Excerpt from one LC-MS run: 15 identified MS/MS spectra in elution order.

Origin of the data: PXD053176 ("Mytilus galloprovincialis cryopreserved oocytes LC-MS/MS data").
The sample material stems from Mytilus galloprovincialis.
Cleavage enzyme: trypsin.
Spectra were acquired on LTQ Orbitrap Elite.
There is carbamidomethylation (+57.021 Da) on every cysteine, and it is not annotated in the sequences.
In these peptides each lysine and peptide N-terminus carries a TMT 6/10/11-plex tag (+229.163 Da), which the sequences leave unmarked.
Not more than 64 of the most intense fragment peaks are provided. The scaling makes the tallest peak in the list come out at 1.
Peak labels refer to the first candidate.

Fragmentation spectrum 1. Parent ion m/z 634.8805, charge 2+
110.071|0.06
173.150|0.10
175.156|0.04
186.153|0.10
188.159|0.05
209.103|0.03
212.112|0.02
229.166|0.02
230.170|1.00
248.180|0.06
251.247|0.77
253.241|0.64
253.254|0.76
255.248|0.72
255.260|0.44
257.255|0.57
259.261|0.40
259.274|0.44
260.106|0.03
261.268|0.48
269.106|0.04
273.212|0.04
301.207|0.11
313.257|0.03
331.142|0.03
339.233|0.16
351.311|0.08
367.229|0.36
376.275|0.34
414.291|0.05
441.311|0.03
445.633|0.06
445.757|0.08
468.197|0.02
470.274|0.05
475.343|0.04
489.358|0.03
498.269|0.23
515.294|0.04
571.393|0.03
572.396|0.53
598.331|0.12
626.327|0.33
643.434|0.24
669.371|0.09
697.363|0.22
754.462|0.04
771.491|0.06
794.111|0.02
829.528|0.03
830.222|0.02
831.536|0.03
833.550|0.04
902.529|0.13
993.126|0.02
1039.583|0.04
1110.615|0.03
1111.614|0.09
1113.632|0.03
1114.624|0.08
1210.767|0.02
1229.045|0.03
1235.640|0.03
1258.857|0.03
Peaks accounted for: 376.28 (y1), 475.34 (y2), 572.40 (y3), 643.43 (y4), 771.49 (y5), 902.53 (y6), 367.23 (b1), 498.27 (b2), 626.33 (b3), 697.36 (b4), 754.46 (y5-17), 339.23 (a1), 470.27 (a2), 598.33 (a3), 669.37 (a4), 331.14 (internal-MQA), 110.07 (imm H), 230.17 (whole tag)
Shortlist:
#1 HMQAPVK - 99%

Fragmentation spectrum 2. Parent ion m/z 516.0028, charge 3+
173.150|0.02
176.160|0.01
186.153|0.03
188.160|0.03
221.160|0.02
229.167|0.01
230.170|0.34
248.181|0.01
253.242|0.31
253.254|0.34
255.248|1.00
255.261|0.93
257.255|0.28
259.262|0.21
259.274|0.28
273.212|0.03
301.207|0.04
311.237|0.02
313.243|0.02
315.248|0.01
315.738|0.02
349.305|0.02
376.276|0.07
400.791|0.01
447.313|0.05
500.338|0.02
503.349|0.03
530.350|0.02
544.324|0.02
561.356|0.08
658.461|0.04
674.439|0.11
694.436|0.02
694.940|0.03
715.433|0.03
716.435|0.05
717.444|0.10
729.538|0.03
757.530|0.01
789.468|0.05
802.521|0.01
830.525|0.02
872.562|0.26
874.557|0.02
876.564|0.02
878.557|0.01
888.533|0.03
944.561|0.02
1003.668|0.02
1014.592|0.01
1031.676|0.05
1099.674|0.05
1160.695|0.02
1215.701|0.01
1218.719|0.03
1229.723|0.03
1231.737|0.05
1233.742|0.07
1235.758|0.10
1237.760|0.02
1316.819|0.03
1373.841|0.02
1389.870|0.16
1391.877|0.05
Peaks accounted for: 376.28 (y1), 447.31 (y2), 561.36 (y3), 674.44 (y4), 789.47 (y5), 888.53 (y6), 301.21 (b1), 658.46 (b2), 757.53 (b3), 872.56 (b4), 544.32 (y3-17), 273.21 (a1), 729.54 (a3), 230.17 (whole tag)
Shortlist:
#1 AKVDINAK - 90%

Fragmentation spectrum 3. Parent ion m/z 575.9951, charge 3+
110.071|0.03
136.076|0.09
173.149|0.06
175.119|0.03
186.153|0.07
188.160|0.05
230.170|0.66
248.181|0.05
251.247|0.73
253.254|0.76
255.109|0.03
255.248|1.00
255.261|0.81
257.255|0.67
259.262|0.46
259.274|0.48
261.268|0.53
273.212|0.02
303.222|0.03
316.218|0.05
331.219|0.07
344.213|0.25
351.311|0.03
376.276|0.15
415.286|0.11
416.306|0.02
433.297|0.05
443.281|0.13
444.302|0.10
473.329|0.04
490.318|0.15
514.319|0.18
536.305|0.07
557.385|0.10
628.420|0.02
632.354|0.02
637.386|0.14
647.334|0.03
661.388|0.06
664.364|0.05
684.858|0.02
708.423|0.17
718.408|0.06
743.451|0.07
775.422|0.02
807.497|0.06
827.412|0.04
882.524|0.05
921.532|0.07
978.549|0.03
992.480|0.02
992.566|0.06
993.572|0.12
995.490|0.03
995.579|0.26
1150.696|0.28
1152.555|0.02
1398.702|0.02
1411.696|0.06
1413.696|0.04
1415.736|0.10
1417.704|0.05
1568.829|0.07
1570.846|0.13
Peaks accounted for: 376.28 (y1), 536.31 (y2), 664.36 (y3), 331.22 (b1), 444.30 (b2), 557.39 (b3), 628.42 (b4), 743.45 (b5), 647.33 (y3-17), 1152.56 (y7-17), 882.52 (b6-17), 303.22 (a1), 416.31 (a2), 136.08 (imm Y), 230.17 (whole tag)
Shortlist:
#1 TLLADRYQCK - 90%

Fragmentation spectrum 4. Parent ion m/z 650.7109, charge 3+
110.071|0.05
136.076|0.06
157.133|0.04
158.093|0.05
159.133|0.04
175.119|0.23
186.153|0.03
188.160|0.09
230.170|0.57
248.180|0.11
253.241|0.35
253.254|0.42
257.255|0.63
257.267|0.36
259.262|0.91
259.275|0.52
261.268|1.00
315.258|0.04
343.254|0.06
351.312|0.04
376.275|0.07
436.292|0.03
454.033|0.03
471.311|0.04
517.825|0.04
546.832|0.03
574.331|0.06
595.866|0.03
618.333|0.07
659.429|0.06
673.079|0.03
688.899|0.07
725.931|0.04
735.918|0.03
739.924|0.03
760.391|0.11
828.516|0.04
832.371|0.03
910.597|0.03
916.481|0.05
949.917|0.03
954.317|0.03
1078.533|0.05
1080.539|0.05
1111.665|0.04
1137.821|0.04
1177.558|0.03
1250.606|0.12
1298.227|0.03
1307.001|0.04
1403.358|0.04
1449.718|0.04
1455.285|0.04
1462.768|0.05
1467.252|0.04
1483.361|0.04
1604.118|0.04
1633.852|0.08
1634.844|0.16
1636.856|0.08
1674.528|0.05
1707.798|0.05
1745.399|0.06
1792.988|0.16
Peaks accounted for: 175.12 (y1), 574.33 (y5), 760.39 (y7), 916.48 (y9), 1250.61 (y12), 343.25 (b1), 436.29 (b4^2), 517.83 (b5^2), 595.87 (b7^2), 688.90 (b9^2), 158.09 (y1-17), 315.26 (a1), 136.08 (imm Y), 230.17 (whole tag)
Shortlist:
#1 LKGNYGVGETNALR - 90%

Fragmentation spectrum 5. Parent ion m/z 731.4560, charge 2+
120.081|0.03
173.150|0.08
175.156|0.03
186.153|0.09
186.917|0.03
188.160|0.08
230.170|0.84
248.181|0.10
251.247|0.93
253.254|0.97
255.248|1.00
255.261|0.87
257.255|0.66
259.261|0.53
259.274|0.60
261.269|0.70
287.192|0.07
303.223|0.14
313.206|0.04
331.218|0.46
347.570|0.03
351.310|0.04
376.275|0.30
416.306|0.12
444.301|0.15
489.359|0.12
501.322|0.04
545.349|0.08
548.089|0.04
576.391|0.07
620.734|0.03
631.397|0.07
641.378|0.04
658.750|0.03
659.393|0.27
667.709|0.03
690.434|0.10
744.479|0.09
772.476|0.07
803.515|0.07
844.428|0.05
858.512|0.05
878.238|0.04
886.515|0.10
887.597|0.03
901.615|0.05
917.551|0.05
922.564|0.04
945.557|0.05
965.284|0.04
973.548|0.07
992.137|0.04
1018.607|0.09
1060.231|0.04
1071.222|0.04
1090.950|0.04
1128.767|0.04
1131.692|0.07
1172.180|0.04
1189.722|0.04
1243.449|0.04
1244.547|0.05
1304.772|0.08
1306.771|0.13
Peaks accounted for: 376.28 (y1), 489.36 (y2), 576.39 (y3), 690.43 (y4), 803.52 (y5), 1018.61 (y7), 1131.69 (y8), 331.22 (b1), 444.30 (b2), 545.35 (b3), 659.39 (b4), 772.48 (b5), 886.52 (b6), 973.55 (b7), 641.38 (b4-18), 303.22 (a1), 416.31 (a2), 631.40 (a4), 744.48 (a5), 945.56 (a7), 230.17 (whole tag)
Shortlist:
#1 TITNINSIK - 99%

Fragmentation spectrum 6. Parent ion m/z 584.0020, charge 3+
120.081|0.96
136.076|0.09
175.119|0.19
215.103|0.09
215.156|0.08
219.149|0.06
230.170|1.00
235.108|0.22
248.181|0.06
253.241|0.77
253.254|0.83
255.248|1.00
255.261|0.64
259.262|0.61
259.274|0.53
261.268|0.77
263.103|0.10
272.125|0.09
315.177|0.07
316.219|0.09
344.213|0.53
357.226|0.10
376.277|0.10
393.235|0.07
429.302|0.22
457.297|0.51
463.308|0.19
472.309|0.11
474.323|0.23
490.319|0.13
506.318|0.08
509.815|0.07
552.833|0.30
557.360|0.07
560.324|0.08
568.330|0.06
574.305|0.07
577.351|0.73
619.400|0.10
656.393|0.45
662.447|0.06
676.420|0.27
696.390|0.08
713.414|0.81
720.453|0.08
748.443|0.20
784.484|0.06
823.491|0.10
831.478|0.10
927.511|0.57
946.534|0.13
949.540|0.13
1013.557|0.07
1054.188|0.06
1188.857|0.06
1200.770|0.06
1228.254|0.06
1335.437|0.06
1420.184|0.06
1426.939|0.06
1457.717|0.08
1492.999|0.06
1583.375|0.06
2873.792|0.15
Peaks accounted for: 463.31 (y2), 577.35 (y3), 676.42 (y4), 823.49 (y5), 344.21 (b1), 457.30 (b2), 656.39 (b4), 713.41 (b5), 927.51 (b7), 560.32 (y3-17), 568.33 (b3-17), 696.39 (b5-17), 316.22 (a1), 429.30 (a2), 557.36 (a3), 272.13 (internal-GVD), 120.08 (imm F), 230.17 (whole tag)
Shortlist:
#1 NIQAGVDFVNKS - 99%

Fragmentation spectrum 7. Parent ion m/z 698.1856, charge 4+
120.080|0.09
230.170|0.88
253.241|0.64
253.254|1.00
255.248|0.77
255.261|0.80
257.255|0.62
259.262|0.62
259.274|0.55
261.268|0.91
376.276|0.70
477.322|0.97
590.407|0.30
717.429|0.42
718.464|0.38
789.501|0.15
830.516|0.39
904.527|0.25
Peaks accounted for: 376.28 (y1), 477.32 (y2), 590.41 (y3), 718.46 (y5), 789.50 (y6), 904.53 (y7), 717.43 (b7^2), 830.52 (b9^2), 230.17 (whole tag)
Shortlist:
#1 SKTGKEDILIIDAGAITK - 90%

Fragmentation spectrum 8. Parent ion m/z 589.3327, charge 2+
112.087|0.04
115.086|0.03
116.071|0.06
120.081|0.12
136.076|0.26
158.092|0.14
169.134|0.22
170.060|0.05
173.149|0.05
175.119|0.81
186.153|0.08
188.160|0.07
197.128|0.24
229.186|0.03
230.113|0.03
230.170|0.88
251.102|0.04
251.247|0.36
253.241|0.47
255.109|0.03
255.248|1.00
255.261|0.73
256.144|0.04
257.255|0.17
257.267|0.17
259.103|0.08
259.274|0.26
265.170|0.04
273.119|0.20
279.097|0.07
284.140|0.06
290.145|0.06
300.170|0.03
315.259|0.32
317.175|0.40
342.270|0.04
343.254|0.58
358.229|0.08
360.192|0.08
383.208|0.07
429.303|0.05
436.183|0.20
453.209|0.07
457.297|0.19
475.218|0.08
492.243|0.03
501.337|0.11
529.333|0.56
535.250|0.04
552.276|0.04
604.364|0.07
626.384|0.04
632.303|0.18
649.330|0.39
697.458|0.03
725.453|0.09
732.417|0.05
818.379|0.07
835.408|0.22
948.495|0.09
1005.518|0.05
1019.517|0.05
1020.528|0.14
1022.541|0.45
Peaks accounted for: 175.12 (y1), 290.15 (y2), 453.21 (y3), 552.28 (y4), 649.33 (y5), 835.41 (y6), 343.25 (b1), 529.33 (b2), 626.38 (b3), 725.45 (b4), 158.09 (y1-17), 273.12 (y2-17), 436.18 (y3-17), 535.25 (y4-17), 632.30 (y5-17), 818.38 (y6-17), 315.26 (a1), 501.34 (a2), 697.46 (a4), 360.19 (internal-PVY), 383.21 (internal-WPV), 475.22 (internal-PVYD), 112.09 (imm R-17), 136.08 (imm Y), 230.17 (whole tag)
Shortlist:
#1 LWPVYDR - 99%

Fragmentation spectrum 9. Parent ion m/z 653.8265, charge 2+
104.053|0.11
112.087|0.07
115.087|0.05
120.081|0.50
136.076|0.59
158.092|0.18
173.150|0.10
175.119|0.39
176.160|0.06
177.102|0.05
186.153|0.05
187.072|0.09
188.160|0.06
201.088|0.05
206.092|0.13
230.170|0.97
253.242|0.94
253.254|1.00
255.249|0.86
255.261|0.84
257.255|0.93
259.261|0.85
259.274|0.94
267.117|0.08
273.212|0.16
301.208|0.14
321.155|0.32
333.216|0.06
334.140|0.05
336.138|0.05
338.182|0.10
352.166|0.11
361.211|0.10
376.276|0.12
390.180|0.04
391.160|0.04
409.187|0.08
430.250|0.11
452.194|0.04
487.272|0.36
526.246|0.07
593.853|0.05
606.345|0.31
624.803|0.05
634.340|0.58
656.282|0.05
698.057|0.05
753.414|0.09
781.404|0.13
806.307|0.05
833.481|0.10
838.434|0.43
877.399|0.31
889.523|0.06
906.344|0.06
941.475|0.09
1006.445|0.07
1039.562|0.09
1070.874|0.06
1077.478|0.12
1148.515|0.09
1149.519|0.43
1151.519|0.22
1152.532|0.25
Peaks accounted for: 175.12 (y1), 338.18 (y2), 526.25 (y4), 877.40 (y7), 1006.45 (y8), 301.21 (b1), 430.25 (b2), 487.27 (b3), 634.34 (b4), 781.40 (b5), 838.43 (b6), 158.09 (y1-17), 321.16 (y2-17), 452.19 (y3-17), 656.28 (y5-17), 273.21 (a1), 606.35 (a4), 753.41 (a5), 334.14 (internal-EGF), 336.14 (internal-FGM), 352.17 (internal-GFF), 409.19 (internal-GFFG), 104.05 (imm M), 112.09 (imm R-17), 120.08 (imm F), 136.08 (imm Y), 230.17 (whole tag)
Shortlist:
#1 AEGFFGMYR - 99%

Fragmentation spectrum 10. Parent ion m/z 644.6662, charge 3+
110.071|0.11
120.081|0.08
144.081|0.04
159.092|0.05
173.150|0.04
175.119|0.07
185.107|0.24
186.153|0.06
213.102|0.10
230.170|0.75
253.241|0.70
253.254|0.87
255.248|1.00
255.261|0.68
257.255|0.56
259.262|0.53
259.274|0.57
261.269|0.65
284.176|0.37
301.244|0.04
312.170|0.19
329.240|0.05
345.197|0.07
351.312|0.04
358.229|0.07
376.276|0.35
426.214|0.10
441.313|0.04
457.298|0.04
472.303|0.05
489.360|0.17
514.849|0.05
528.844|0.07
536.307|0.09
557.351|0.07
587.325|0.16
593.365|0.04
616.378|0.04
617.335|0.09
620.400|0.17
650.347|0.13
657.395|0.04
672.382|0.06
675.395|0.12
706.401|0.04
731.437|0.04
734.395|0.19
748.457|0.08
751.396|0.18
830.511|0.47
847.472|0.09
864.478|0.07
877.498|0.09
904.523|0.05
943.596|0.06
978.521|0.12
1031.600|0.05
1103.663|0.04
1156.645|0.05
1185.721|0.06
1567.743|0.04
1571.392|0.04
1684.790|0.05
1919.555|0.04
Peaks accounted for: 175.12 (y1), 617.34 (y6), 345.20 (b1), 587.33 (b3), 734.40 (b4), 847.47 (b5), 978.52 (b6), 706.40 (a4), 110.07 (imm H), 120.08 (imm F), 230.17 (whole tag)
Shortlist:
#1 DLEFIMEAHNGLSAR - 90%

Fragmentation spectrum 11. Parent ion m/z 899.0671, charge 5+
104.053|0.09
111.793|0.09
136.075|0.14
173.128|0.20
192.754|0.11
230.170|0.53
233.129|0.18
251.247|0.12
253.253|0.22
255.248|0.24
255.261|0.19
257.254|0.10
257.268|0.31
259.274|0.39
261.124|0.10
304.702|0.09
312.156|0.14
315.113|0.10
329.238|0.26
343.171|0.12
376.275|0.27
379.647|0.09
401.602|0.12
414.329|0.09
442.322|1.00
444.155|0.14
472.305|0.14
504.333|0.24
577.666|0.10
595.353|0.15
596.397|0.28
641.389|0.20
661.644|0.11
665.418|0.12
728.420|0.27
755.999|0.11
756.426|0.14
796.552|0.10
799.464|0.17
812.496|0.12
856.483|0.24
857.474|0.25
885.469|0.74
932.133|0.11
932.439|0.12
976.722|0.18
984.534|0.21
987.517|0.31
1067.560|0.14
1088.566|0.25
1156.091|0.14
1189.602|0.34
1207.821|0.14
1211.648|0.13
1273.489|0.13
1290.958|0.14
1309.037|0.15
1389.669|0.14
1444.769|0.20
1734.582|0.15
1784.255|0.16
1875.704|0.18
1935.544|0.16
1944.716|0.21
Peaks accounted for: 376.28 (y1), 504.33 (y2), 641.39 (y3), 728.42 (y4), 799.46 (y5), 856.48 (y6), 987.52 (y7), 1088.57 (y8), 1189.60 (y9), 1444.77 (y12), 329.24 (b1), 442.32 (b2), 596.40 (b4), 756.43 (b5), 885.47 (b6), 984.53 (b7), 1067.56 (b8-18), 414.33 (a2), 857.47 (a6), 233.13 (internal-PY-28), 261.12 (internal-PY), 315.11 (internal-PGC), 444.16 (internal-PGCE), 472.31 (internal-GGK), 104.05 (imm M), 136.08 (imm Y), 230.17 (whole tag)
Shortlist:
#1 VIPGCEVTVGSDQEEGGKWPYAGTAAAITTMGASHQK - 90%

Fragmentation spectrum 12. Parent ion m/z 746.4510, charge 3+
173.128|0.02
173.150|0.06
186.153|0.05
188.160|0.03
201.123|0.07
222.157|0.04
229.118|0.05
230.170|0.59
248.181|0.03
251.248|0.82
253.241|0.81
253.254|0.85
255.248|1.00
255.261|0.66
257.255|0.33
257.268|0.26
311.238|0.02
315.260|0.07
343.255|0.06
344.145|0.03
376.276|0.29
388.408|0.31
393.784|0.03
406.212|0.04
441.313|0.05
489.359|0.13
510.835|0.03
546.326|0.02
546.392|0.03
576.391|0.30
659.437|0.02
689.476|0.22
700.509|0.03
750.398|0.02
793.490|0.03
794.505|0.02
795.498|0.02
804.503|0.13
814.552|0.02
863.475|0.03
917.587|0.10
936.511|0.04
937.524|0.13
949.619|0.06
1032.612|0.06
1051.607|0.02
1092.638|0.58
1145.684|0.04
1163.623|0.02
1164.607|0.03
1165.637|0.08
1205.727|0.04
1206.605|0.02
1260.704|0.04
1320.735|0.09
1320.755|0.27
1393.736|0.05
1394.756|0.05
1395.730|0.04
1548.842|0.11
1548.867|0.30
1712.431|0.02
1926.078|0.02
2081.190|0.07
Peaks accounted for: 376.28 (y1), 489.36 (y2), 576.39 (y3), 689.48 (y4), 804.50 (y5), 917.59 (y6), 1032.61 (y7), 343.26 (b1), 700.51 (b2), 814.55 (b3), 1092.64 (b5), 1205.73 (b6), 1320.76 (b7), 1548.87 (b9), 315.26 (a1), 344.15 (internal-DLD), 750.40 (internal-KNYD), 230.17 (whole tag)
Shortlist:
#1 LKNYDLDLDLSLK - 99%

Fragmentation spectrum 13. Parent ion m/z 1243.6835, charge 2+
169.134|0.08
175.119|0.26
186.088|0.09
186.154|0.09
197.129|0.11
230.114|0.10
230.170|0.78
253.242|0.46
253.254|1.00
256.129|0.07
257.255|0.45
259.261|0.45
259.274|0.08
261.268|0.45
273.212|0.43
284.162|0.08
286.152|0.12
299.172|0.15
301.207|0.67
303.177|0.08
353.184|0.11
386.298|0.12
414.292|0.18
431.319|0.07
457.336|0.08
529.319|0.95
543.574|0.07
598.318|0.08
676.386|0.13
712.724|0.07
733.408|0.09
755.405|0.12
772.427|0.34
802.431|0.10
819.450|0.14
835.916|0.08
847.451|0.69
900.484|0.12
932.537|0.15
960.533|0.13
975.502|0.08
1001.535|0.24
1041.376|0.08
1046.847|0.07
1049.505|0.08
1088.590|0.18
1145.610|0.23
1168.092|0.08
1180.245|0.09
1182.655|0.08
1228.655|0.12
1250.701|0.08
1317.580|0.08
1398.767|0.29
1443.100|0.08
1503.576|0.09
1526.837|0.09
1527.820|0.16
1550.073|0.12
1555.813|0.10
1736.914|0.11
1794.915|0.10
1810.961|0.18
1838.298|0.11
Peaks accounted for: 175.12 (y1), 303.18 (y2), 772.43 (y7), 900.48 (y8), 1001.54 (y9), 1228.66 (y11), 1398.77 (y13), 1526.84 (y14), 1810.96 (y17), 301.21 (b1), 414.29 (b2), 529.32 (b3), 676.39 (b4), 733.41 (b5), 847.45 (b6), 960.53 (b7), 1088.59 (b8), 1145.61 (b9), 286.15 (y2-17), 755.41 (y7-17), 1736.91 (y16-17), 273.21 (a1), 386.30 (a2), 819.45 (a6), 932.54 (a7), 169.13 (internal-PV-28), 186.09 (internal-QG), 197.13 (internal-PV), 230.11 (internal-TQ), 284.16 (internal-PVS), 299.17 (internal-LQG), 598.32 (internal-PVSSVQ), 230.17 (whole tag)
Shortlist:
#1 ALDFGNLQGLQVTQPVSSVQR - 99%

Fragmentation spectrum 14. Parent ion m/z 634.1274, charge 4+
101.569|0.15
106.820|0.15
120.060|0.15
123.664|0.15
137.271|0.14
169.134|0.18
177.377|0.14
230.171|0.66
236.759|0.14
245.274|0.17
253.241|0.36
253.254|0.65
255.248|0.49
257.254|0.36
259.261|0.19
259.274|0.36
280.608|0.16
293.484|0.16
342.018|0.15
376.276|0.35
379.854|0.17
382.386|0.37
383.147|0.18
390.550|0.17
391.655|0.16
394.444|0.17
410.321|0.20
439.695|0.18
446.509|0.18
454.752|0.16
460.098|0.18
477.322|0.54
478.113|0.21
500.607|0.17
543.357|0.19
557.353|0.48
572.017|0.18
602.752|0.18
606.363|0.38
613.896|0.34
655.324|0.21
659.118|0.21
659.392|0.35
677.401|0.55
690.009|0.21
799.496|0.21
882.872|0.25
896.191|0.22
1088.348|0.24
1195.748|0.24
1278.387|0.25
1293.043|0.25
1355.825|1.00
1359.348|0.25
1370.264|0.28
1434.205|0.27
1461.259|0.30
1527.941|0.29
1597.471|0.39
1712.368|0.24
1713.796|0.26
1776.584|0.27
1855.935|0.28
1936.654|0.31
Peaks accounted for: 376.28 (y1), 477.32 (y2), 606.36 (y3), 677.40 (y4), 557.35 (b6^2), 613.90 (b7^2), 1355.83 (b8), 659.39 (y4-18), 230.17 (whole tag)
Shortlist:
#1 VKEQAVLELGSLMAETK - 90%

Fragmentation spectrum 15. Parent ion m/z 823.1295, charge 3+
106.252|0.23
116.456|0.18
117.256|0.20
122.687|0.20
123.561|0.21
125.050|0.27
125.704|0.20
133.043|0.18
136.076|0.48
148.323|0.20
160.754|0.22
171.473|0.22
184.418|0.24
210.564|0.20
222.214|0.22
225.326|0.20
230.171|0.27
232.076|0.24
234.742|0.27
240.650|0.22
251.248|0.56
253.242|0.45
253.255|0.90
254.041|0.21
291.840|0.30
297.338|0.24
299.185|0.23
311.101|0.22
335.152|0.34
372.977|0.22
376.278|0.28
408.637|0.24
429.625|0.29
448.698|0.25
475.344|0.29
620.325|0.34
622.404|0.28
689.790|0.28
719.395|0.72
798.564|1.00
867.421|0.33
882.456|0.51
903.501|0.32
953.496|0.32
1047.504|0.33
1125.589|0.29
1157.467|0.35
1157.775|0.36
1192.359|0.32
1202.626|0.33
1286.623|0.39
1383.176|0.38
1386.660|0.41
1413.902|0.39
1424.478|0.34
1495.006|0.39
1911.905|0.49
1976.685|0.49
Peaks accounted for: 376.28 (y1), 475.34 (y2), 798.56 (y5), 620.33 (b4), 719.40 (b5), 882.46 (b6), 953.50 (b7), 1125.59 (b9), 133.04 (imm C(cam)), 136.08 (imm Y), 230.17 (whole tag)
Shortlist:
#1 FGGEVYAATCAEALPLLVK - 90%